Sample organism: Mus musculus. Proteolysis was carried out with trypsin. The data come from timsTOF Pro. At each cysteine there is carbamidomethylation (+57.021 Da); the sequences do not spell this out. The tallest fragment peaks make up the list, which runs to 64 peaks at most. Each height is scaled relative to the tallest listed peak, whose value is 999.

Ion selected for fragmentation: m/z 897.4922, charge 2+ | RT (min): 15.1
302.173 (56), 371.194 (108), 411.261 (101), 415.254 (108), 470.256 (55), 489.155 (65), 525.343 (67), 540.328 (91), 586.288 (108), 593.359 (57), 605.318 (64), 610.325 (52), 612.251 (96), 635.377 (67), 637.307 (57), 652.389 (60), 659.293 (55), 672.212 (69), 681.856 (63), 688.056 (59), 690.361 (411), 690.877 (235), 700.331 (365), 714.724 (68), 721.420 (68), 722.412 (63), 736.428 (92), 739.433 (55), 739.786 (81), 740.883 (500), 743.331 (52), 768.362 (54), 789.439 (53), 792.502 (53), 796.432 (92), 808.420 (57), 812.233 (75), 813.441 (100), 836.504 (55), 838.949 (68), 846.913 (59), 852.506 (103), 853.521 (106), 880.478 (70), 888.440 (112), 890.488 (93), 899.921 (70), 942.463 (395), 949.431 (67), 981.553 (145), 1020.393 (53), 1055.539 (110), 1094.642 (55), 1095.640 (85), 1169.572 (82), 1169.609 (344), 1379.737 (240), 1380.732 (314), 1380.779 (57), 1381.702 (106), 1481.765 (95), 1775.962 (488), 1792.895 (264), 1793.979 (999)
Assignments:
- y6, 700.33
- y8, 942.46
- y9, 1055.54
- y10, 1169.61
- y12, 1379.74
- y12(2+), 690.36
- y13(2+), 740.88
- b4, 415.25
- b7, 739.43
- b8, 852.51
- b9, 981.55
- b10, 1094.64
- y12-17(2+), 681.86
- b7-18, 721.42
- b7-17, 722.41
- LNLE internal, 470.26
- y12 M+1, 1380.73
Candidates, best first:
1) SLLTPLNLEIDPNAQR	0.90
Error: +0.9 ppm
Share of listed intensity explained: 40%
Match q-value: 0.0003
Protein's organism: Mus musculus
Observed mass: 1792.970 Da